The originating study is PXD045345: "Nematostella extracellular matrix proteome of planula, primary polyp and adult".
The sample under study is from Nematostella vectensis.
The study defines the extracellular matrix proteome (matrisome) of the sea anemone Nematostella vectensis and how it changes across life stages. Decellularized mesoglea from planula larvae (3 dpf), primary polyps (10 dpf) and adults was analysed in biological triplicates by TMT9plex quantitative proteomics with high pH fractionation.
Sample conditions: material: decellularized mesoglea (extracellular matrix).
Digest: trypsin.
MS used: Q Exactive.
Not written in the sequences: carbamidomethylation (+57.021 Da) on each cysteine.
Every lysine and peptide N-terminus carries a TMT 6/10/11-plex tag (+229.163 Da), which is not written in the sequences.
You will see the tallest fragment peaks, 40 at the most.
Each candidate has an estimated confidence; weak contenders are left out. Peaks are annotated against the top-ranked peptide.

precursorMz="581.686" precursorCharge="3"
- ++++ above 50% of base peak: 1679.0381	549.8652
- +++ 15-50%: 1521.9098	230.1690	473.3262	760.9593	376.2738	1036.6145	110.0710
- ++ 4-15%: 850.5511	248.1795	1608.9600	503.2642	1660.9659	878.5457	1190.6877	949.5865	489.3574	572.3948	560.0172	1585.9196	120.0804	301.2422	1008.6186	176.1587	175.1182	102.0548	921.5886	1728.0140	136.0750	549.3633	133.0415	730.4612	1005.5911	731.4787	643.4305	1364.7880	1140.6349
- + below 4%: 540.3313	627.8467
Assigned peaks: y1 = 376.2738 | y2 = 489.3574 | b3 = 731.4787 | b4 = 878.5457 | b5 = 949.5865 | b6 = 1036.6145 | b8^2+ = 627.8467 | y3-CH4SO = 572.3948 | y4-CH4SO = 643.4305 | y5-CH4SO = 730.4612 | b8-CH4SO = 1190.6877 | a4 = 850.5511 | a5 = 921.5886 | a6 = 1008.6186 | immonium F = 120.0804 | whole tag = 230.1690
Best candidate: KGSFASAM[Oxidation]LK
Probability: 90%
PTMs: oxidation on M8
Elemental formula: C70[13C]12H138N15[15N]3O20S
Cleavages seen: 6 of 9
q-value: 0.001
Precursor neutral mass: 1742.036 Da
Residues the ladder does not order: K1-S3, A7-M8